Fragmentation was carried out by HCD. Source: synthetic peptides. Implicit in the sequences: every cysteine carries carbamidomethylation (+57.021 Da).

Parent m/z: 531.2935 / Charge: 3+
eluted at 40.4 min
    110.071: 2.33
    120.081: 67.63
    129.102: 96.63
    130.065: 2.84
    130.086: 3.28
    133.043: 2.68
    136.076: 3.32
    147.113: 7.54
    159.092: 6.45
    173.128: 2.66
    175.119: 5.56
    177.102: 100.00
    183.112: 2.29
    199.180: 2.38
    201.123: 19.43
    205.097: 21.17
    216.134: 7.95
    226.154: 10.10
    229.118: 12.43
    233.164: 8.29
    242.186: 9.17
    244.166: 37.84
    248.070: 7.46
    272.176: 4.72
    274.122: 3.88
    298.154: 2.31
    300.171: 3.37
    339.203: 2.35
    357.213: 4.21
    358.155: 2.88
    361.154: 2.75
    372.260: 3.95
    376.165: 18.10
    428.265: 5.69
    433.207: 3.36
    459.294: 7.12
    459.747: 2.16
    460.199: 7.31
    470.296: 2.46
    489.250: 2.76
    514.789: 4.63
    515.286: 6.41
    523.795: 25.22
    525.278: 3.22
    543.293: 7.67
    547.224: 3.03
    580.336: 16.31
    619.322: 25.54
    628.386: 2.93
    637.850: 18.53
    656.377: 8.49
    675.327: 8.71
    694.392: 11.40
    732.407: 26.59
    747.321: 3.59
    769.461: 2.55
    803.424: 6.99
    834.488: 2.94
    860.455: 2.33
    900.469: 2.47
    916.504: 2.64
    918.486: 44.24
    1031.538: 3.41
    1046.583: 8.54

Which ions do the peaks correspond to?
120.081 F immonium
129.102 y1-H2O
130.086 y1-NH3
133.043 C(cam) immonium
147.113 y1
159.092 W immonium
177.102 a2
201.123 int. ID-CO
205.097 b2
216.134 int. SK
226.154 y2-H2O
229.118 int. ID
242.186 int. IK
244.166 y2
248.070 int. CS
274.122 int. IC
300.171 b3-H2O
357.213 int. DIK
358.155 int. CSK-H2O
361.154 int. ICS
372.260 y3
376.165 int. CSK
428.265 int. IKW
433.207 b4
459.294 y4
459.747 y7++
460.199 int. WIC
470.296 int. IDIK
489.250 int. ICSK
514.789 y8-H2O++
515.286 y8-NH3++
523.795 y8++
543.293 int. DIKW
580.336 y9++
619.322 y5
637.850 y10++
656.377 b6-H2O
694.392 y11++
732.407 y6
900.469 y7-H2O
918.486 y7
1046.583 y8

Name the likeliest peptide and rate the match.
GFIDIKWICSKPK (very strong)

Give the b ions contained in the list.
b2 and b4.

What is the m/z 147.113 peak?
Identity of m/z 147.113: y1 - the last residue (K), charge 1+.

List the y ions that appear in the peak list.
y1, y2, y3, y4, y5, y6, y7, y8, y9, y10 and y11.

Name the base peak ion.
The identity of the m/z 177.102 peak is a2: the first 2 residues (GF), charge 1+, minus CO.